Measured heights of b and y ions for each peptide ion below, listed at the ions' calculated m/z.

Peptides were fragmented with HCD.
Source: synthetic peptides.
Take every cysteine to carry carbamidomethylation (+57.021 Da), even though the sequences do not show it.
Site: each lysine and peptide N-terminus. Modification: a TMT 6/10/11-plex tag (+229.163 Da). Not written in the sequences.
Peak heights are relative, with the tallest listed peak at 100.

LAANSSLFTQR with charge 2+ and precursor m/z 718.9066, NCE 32
175.119[60%] [y1]
303.178[9%] [y2]
343.254[96%] [b1]
404.225[9%] [y3]
414.291[52%] [b2]
485.328[28%] [b3]
551.294[9%] [y4]
599.371[21%] [b4]
664.378[4%] [y5]
686.403[17%] [b5]
751.410[10%] [y6]
773.435[33%] [b6]
838.442[17%] [y7]
886.520[56%] [b7]
952.485[27%] [y8]
1023.522[46%] [y9]
1033.588[35%] [b8]
1094.559[100%] [y10]
1134.636[16%] [b9]
1262.694[19%] [b10]

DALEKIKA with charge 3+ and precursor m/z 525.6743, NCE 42
345.197[100%] [b1]
416.234[60%] [b2]
447.313[77%] [y2]
459.331[44%] [y4^2]
508.313[60%] [b5^2]
523.852[22%] [y5^2]
529.318[52%] [b3]
560.397[48%] [y3]
564.855[35%] [b6^2]
580.394[30%] [y6^2]
615.913[92%] [y7^2]
658.361[58%] [b4]

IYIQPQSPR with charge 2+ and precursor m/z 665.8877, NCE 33
175.119[21%] [y1]
272.172[19%] [y2]
343.254[89%] [b1]
359.204[16%] [y3]
506.318[47%] [b2]
584.315[33%] [y5]
619.402[50%] [b3]
712.374[25%] [y6]
747.460[100%] [b4]
825.458[28%] [y7]
972.572[24%] [b6]
988.521[98%] [y8]
1059.604[16%] [b7]

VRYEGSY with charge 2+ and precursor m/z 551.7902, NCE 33
182.081[89%] [y1]
269.113[48%] [y2]
326.135[7%] [y3]
329.239[8%] [b1]
389.226[100%] [b4^2]
417.737[24%] [b5^2]
461.253[63%] [b6^2]
485.340[9%] [b2]
774.342[8%] [y6]
777.446[4%] [b4]
834.467[9%] [b5]
921.499[11%] [b6]

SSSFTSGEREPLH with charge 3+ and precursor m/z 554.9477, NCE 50
156.077[100%] [y1]
269.161[5%] [y2]
317.202[13%] [b1]
366.214[4%] [y3]
404.234[22%] [b2]
491.266[40%] [b3]
584.793[5%] [b9^2]
638.335[13%] [b4]
651.357[1%] [y5]
739.382[6%] [b5]
780.400[1%] [y6]
826.414[3%] [b6]
837.421[1%] [y7]
883.436[4%] [b7]
924.453[2%] [y8]
1012.478[4%] [b8]

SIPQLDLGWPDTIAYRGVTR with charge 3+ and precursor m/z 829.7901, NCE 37
175.119[33%] [y1]
276.167[4%] [y2]
294.682[2%] [y5^2]
317.202[79%] [b1]
411.733[4%] [y7^2]
430.286[100%] [b2]
432.257[15%] [y4]
468.275[4%] [y8^2]
518.799[94%] [y9^2]
527.339[1%] [b3]
576.312[2%] [y10^2]
588.358[1%] [y5]
624.838[28%] [y11^2]
655.398[23%] [b4]
717.878[6%] [y12^2]
746.389[9%] [y13^2]
768.482[7%] [b5]
802.931[72%] [y14^2]
822.458[4%] [y7]
860.444[5%] [y15^2]
883.509[46%] [b6]
916.986[4%] [y16^2]
996.593[7%] [b7]
1029.542[35%] [y18^2]
1036.590[10%] [y9]
1053.614[25%] [b8]
1086.084[2%] [y19^2]
1157.126[4%] [b19^2]
1239.693[5%] [b9]
1248.670[9%] [y11]
1451.773[2%] [b11]

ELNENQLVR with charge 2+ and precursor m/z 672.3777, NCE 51
175.119[75%] [y1]
258.169[1%] [y4^2]
274.187[9%] [y2]
359.213[100%] [b1]
387.271[6%] [y3]
472.297[44%] [b2]
515.330[4%] [y4]
586.340[57%] [b3]
629.373[5%] [y5]
715.382[28%] [b4]
758.416[2%] [y6]
829.425[13%] [b5]
957.484[1%] [b6]
985.543[1%] [y8]